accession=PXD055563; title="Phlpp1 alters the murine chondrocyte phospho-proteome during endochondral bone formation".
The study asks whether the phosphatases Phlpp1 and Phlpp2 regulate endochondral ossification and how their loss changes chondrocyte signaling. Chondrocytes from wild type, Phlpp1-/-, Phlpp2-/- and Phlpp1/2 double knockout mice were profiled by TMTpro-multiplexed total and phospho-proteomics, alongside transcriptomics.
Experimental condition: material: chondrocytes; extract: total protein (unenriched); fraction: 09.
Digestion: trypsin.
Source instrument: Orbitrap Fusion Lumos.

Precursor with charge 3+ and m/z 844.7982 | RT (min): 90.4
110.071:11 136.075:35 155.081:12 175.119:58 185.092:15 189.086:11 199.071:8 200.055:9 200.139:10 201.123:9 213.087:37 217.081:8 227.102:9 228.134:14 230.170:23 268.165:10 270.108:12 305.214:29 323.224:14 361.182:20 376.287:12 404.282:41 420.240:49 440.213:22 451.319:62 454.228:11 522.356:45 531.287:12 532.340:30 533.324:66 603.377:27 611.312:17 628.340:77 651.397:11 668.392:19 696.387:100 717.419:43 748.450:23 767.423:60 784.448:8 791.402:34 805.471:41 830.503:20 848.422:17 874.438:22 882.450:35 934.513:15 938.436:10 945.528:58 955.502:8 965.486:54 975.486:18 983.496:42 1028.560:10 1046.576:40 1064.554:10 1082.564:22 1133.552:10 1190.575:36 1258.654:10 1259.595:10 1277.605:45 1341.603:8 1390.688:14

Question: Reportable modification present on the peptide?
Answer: Yes, record a TMTpro tag on the N-terminus and a TMTpro tag on K18.

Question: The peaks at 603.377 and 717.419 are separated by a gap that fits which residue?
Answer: Taking the difference yields 114.042, in agreement with asparagine (N), residue mass 114.043.

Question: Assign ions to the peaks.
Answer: 451.319 = y1; 522.356 = y2; 651.397 = y3; 748.450 = y4; 805.471 = y5; 934.513 = y6; 404.282 = b1; 532.340 = b2; 603.377 = b3; 717.419 = b4; 830.503 = b5; 945.528 = b6; 1046.576 = b7; 1258.654 = b9; 1028.560 = b7-H2O; 376.287 = a1; 440.213 = PDIN internal; 305.214 = intact tag

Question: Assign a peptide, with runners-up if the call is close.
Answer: (tmtpro)-VQANLDTPDINIEGPEAK(tmtpro)
Match confidence: 99%

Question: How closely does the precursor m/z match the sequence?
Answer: m/z calculated: 844.7982. Resulting error: 0.0 ppm.

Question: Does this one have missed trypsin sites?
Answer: The peptide contains none.

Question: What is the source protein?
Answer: AHNAK nucleoprotein (Ahnak, E9Q616), residues 4944 to 4961.